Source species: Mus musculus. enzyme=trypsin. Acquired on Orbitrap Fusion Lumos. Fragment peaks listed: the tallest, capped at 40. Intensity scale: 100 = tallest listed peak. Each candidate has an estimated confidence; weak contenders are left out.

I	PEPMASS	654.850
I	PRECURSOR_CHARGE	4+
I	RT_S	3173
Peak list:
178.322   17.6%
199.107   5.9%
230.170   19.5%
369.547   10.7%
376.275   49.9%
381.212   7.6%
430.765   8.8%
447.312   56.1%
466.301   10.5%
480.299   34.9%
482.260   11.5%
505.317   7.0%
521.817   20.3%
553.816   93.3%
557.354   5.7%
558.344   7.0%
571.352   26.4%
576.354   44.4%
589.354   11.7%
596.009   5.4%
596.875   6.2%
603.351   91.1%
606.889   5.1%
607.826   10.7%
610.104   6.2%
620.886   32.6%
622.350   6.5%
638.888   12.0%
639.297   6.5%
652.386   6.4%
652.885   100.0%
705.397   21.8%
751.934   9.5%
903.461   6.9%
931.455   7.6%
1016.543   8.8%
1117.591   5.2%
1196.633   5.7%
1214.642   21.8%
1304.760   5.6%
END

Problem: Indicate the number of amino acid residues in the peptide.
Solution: Residues: 17.

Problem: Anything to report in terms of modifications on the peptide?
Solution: Yes, record a TMT 6/10/11-plex tag on the N-terminus, a TMT 6/10/11-plex tag on K1, oxidation on M6, phosphorylation on S12 and a TMT 6/10/11-plex tag on K17.

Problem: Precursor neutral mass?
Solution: Neutral mass = 4 × (m/z − 1.00728) = 2615.371 Da.

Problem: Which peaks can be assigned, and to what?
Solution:
- b8^2, 652.885
- b6^2, 553.816
- b7^2, 603.351
- y2, 447.312
- y1, 376.275
- y3, 576.354
- b5^2, 480.299
- y9-H3PO4, 1214.642
- y4, 705.397
- cleaved tag, 230.170
- y9-H3PO4^2, 607.826
- b10^2, 751.934
- b4^2, 430.765
- y7-H3PO4, 1016.543
- y3-H2O, 558.344
- y6-H3PO4, 903.461
- internal PT, 199.107
- b8, 1304.760
- y8-H3PO4, 1117.591

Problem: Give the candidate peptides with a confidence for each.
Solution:
  [+229.1629]-K[+229.1629]GESVM[+15.9949]VVPTLS[+79.9663]EEEAK[+229.1629] - confident

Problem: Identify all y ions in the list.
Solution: y1, y2, y3 and y4.

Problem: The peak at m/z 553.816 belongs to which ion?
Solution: The ion b6^2 accounts for m/z 553.816: the first 6 residues (KGESVM), charge 2+.

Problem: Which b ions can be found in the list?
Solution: b4, b5, b6, b7, b8 and b10.

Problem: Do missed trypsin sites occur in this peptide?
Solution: After K1; 1 in total.